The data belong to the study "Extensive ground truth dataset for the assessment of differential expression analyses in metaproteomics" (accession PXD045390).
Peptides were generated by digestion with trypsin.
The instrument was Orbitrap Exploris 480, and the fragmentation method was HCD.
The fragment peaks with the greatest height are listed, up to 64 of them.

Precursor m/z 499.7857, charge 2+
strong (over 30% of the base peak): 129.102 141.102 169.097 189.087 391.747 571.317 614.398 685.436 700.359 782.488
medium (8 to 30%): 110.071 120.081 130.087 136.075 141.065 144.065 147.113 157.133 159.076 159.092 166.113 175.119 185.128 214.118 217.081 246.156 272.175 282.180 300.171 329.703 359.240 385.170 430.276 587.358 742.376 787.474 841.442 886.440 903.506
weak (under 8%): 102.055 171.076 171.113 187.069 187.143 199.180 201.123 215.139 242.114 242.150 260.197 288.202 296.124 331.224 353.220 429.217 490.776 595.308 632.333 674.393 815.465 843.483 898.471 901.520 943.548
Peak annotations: 141.10 int. PA-CO, 157.13 int. AI-CO, 169.10 int. PA, 175.12 y1+, 185.13 int. AI, 189.09 a2+, 214.12 int. AAA, 217.08 b2+, 282.18 int. PAI, 288.20 y2+, 296.12 b3-H2O+, 353.22 int. PAIA, 359.24 y3+, 385.17 b4+, 391.75 y8++, 430.28 y4+, 490.78 precursor-H2O++, 614.40 y6+, 685.44 y7+, 782.49 y8+
Ranked matches:
  DTPAIAAALR - very strong
Elemental formula: C43H75N13O14 | Calculated monoisotopic mass: 997.5556 Da | Precursor mass error: +1.2 ppm | Intensity explained: 56% | Cleavages seen: 7 of 9 | Observed mass: 997.557 Da
Likely interfering peptide: TGVFDGYIK/2 at m/z 500.26, with 147.11 y1+, 159.08 b2+, 260.20 y2+, 595.31 y5+, 742.38 y6+, 841.44 y7+, 898.47 y8+